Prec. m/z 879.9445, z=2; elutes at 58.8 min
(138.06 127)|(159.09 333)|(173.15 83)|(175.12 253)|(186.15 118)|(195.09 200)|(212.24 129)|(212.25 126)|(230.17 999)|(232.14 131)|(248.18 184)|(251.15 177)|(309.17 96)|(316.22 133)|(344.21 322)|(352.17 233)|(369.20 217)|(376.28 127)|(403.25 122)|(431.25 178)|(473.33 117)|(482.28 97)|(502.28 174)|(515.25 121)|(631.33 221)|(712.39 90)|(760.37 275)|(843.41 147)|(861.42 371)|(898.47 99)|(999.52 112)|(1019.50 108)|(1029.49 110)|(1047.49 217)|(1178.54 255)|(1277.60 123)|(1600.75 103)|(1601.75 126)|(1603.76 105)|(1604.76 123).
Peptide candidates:
  [+229.1629]-NSAEETWMVIHGR (prob. 99%)
Modified residues: a TMT 6/10/11-plex tag on the N-terminus | Elemental formula: C73[13C]4H120N21[15N]O23S | Calculated mass: 1757.8722 Da | Intensity explained: 77% | Bonds covered: 12 of 12 | Protein: Cytochrome b5 type B (Cyb5b, Q9CQX2) | Protein's organism: Mus musculus
Ion assignments:
- 230.17: cleaved tag
- 861.42: b6
- 159.09: Imm-W
- 344.21: b1
- 760.37: b5
- 1178.54: b8
- 175.12: y1
- 352.17: y3-NH3
- 631.33: b4
- 369.20: y3
- 1047.49: b7
- 195.09: internal HG
- 431.25: b2
- 251.15: internal IH
- 502.28: b3
- 843.41: b6-H2O
- 316.22: a1
- 232.14: y2
- 1277.60: b9
- 403.25: a2
- 999.52: y8
- 1029.49: b7-H2O
- 1019.50: a7
- 898.47: y7
- 482.28: y4
- 712.39: y6

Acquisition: The material is from Mus musculus. Digestion of the proteins employed trypsin. Run on Q Exactive HF.